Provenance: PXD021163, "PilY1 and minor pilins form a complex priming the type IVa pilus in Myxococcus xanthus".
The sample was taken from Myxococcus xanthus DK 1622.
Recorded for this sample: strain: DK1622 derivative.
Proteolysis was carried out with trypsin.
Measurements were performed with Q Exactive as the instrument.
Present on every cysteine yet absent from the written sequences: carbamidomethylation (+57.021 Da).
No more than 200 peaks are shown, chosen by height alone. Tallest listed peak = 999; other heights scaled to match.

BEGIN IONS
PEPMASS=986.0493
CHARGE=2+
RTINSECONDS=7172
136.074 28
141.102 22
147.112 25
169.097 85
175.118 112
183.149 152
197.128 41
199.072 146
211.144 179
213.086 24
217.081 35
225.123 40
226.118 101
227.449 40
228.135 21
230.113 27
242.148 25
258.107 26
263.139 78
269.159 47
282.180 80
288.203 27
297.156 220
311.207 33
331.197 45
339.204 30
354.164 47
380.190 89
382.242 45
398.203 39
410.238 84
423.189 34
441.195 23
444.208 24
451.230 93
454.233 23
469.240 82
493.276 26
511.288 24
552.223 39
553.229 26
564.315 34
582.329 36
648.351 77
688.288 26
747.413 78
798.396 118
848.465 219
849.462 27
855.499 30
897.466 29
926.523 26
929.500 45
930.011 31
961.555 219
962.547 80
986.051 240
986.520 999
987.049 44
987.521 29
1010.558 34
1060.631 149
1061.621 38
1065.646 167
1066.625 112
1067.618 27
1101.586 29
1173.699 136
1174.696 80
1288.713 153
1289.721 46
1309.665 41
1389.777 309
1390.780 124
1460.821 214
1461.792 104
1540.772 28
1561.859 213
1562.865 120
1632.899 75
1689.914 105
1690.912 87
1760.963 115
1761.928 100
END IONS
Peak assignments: 141.102 int PA-CO; 169.097 int PA; 175.118 y1; 183.149 a2; 199.072 int TD-H2O; 211.144 b2; 217.081 int TD; 226.118 int PAG; 230.113 int TQ; 282.180 b3; 288.203 y2; 297.156 int PAGA; 311.207 a4; 339.204 b4; 382.242 a5; 398.203 int PAGAT; 410.238 b5; 469.240 int PAGATA; 493.276 b6-H2O; 511.288 b6; 564.315 b7-H2O; 582.329 b7; 648.351 y5; 747.413 y6; 798.396 b9; 848.465 y7; 849.462 y7 isotope; 929.500 y18²⁺; 961.555 y8; 986.051 precursor²⁺; 1010.558 b11; 1060.631 y9; 1173.699 y10; 1174.696 y10 isotope; 1288.713 y11; 1289.721 y11 isotope; 1389.777 y12; 1390.780 y12 isotope; 1460.821 y13; 1561.859 y14; 1562.865 y14 isotope; 1632.899 y15; 1689.914 y16; 1690.912 y16 isotope; 1760.963 y17
Suggested sequence: LPAGATATDLVLTVTQMLR (prob. 0.99)
Modified residues: none; Monoisotopic mass: 1970.0870 Da; Bonds covered: 16 of 18; Source protein: Aconitate hydratase (acnA, Q1DCK3); Species: Myxococcus xanthus; Measured neutral mass: 1970.084 Da; Stretches of unproven order: T15-M17